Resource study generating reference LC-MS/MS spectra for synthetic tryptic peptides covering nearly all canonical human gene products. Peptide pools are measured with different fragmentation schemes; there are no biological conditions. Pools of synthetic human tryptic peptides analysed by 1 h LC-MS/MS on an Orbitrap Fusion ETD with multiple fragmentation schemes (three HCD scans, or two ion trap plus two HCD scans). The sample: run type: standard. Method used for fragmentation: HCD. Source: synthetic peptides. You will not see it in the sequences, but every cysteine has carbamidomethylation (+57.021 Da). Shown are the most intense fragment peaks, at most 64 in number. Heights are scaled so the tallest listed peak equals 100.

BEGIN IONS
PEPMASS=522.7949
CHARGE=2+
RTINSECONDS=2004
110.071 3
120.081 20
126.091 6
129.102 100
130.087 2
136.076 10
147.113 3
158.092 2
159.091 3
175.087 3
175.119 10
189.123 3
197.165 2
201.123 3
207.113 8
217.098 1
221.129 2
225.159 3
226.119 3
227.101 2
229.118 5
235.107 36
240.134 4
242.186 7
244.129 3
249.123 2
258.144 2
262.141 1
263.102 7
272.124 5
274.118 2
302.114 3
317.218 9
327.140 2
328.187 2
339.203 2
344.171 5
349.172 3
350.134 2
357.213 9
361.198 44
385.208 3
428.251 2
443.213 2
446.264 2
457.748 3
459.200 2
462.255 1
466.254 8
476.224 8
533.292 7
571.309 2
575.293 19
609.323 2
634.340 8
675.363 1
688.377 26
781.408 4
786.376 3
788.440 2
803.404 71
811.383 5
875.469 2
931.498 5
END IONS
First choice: LKDIVDWR
ID confidence: 99%
Close rivals: none
Molecular formula: C48H77N13O13
Share of listed intensity explained: 46%
Order taken from the database: none
Marked peaks: [(175.119, "y(1)"), (361.198, "y(2)"), (476.224, "y(3)"), (575.293, "y(4)"), (688.377, "y(5)"), (803.404, "y(6)"), (931.498, "y(7)"), (466.254, "y(7)(2+)"), (242.186, "b(2)"), (357.213, "b(3)"), (158.092, "y(1)-NH3"), (344.171, "y(2)-NH3"), (459.200, "y(3)-NH3"), (786.376, "y(6)-NH3"), (225.159, "b(2)-NH3"), (339.203, "b(3)-H2O"), (201.123, "int. DI-CO"), (229.118, "int. DI"), (244.129, "int. KD"), (274.118, "int. DW-CO"), (302.114, "int. DW"), (328.187, "int. DIV"), (443.213, "int. DIVD"), (159.091, "imm W")]